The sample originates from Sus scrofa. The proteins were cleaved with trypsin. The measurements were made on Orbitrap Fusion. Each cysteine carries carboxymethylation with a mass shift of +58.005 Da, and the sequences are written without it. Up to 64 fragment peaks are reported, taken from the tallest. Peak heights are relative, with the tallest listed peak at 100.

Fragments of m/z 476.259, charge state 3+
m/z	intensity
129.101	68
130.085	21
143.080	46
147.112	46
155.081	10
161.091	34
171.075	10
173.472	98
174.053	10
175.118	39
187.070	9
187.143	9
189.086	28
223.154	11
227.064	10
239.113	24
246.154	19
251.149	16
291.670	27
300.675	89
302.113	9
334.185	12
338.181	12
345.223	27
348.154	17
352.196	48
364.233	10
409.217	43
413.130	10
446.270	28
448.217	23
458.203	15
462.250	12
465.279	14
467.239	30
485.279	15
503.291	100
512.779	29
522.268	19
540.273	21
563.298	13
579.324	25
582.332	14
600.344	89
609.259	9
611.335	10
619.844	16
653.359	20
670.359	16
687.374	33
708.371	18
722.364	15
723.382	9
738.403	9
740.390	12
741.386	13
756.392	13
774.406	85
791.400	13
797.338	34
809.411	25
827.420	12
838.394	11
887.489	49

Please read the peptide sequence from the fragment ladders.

Neutral mass 1425.755 Da (precursor m/z 476.259, 3+).

y ions in order from the C-terminus, measured from water plus a proton (19.018):
y1 175.118: +156.100 = R
y2 246.154: +71.036 = A
y3 345.223: +99.069 = V
y4 446.270: +101.047 = T
y5 503.291: +57.021 = G
y6 600.344: +97.053 = P
y7 687.374: +87.030 = S
y8 774.406: +87.032 = S
y9 887.489: +113.083 = L/I
Last y ion to MH+: 539.27 = a gap of unknown composition

Beginning at a proton (1.007), read the b ions from the N-terminus:
b2 189.086: +188.079 = a mass that would fit G + M, or S + T
b? 540.273: +351.187 = a gap of unknown composition
b? 653.359: +113.086 = L/I
b? 740.390: +87.031 = S
b? 827.420: +87.030 = S

Combined: <188.079><351.187>LSSPGTVAR. These steps give only the mass of each gap. I and L are not distinguished.

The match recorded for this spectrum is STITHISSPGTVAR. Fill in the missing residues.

- ST: calculated 188.080, observed 188.079
- ITH: calculated 351.191, observed 351.187
Calculated mass 1425.758 Da; observed 1425.755 Da.

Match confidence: very strong
Assigned peaks:
m/z 175.12: y1
m/z 246.15: y2
m/z 345.22: y3
m/z 446.27: y4
m/z 503.29: y5
m/z 600.34: y6
m/z 300.68: y6(2+)
m/z 687.37: y7
m/z 774.41: y8
m/z 887.49: y9
m/z 512.78: y10(2+)
m/z 563.30: y11(2+)
m/z 619.84: y12(2+)
m/z 189.09: b2
m/z 540.27: b5
m/z 653.36: b6
m/z 740.39: b7
m/z 827.42: b8
m/z 485.28: y5-H2O
m/z 582.33: y6-H2O
m/z 291.67: y6-H2O(2+)
m/z 756.39: y8-H2O
m/z 611.34: y12-NH3(2+)
m/z 171.08: b2-H2O
m/z 522.27: b5-H2O
m/z 809.41: b8-H2O
m/z 161.09: a2
m/z 155.08: int(PG)
m/z 223.15: int(HI-CO)
m/z 239.11: int(TH)
m/z 251.15: int(HI)
m/z 334.19: int(ITH-H2O)
m/z 338.18: int(HIS)
m/z 352.20: int(ITH)
m/z 465.28: int(ITHI)